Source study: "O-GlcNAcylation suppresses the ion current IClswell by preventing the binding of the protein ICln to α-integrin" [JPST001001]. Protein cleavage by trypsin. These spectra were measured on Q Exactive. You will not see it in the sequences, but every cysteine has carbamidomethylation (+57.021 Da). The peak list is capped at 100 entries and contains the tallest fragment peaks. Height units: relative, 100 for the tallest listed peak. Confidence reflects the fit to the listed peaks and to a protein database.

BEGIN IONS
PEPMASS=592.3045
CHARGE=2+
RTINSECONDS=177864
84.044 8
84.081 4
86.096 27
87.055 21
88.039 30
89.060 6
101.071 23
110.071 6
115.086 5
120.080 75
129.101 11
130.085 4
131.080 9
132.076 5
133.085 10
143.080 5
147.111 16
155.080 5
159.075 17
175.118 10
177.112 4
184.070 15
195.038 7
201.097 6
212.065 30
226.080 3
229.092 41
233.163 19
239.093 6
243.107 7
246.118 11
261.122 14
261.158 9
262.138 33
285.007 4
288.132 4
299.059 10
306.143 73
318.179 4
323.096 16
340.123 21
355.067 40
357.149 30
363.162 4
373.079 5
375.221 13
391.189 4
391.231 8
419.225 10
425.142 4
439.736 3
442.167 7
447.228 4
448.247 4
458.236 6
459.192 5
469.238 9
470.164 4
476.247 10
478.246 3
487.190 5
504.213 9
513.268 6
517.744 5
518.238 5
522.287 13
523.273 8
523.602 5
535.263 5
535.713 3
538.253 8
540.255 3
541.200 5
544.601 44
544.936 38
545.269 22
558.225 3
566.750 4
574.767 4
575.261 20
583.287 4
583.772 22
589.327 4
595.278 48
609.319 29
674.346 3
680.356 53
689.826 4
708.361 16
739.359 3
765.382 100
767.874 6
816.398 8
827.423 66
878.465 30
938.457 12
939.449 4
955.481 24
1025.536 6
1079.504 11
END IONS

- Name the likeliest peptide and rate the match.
  SAFIGIGFTDR 99%

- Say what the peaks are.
  765.382	y7
120.080	imm(F)
306.143	b3
595.278	y5
88.039	imm(D)
878.465	y8
86.096	imm(L/I)
159.075	b2
708.361	y6
175.118	y1
419.225	b4
476.247	b5
131.080	a2
538.253	y4
391.231	a4
1025.536	y9
458.236	b5-18
513.268	y9^2
288.132	b3-18
391.189	y3
589.327	b6
318.179	int. FIG
439.736	y8^2

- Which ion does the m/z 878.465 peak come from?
  Peak m/z 878.465 -> y8: the last 8 residues (IGIGFTDR), charge 1+.

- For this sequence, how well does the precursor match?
  That is an error of -7.5 ppm, since the calculated m/z is 592.3089.

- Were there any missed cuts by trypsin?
  No.

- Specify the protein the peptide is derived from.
  Adaptin ear-binding coat-associated protein 1 (NECAP1, Q8NC96), residues 103 to 113.